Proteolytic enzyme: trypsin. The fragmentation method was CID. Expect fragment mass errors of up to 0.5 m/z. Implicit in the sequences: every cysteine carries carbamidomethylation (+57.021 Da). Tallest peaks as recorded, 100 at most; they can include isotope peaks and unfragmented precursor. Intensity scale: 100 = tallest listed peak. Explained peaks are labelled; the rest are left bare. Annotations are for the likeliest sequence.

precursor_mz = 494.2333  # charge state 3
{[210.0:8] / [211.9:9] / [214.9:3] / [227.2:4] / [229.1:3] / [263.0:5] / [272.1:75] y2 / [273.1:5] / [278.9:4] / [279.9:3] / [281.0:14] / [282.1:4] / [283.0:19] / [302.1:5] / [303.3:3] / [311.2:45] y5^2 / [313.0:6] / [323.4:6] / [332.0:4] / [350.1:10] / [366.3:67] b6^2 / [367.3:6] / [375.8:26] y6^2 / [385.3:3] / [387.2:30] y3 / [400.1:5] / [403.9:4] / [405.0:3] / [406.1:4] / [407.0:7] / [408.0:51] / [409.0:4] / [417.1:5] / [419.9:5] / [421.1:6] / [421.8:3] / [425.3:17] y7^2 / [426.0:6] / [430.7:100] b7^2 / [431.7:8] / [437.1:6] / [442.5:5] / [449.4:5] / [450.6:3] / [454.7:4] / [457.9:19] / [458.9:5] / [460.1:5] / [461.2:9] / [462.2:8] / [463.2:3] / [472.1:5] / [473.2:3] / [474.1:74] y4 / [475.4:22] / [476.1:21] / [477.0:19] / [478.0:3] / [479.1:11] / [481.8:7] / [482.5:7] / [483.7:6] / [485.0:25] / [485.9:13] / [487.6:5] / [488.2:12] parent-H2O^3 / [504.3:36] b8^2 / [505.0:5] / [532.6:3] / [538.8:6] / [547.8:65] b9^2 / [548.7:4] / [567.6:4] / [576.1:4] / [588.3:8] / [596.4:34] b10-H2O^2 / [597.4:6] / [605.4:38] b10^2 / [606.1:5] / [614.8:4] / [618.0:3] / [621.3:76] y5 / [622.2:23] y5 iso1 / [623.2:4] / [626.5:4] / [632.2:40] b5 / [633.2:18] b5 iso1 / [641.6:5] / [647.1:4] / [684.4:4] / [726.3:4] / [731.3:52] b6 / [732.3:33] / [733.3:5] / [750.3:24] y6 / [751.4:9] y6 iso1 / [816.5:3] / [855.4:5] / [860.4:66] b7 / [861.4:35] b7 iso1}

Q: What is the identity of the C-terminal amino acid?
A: Arginine (R).

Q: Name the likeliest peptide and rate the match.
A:
#1 HEFAFVEFSDPR: 0.99

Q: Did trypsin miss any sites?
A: No.

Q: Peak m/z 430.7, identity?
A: Assignment for m/z 430.7: b7^2, i.e. the first 7 residues (HEFAFVE), charge 2+.

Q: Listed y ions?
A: y2, y3, y4, y5, y6 and y7.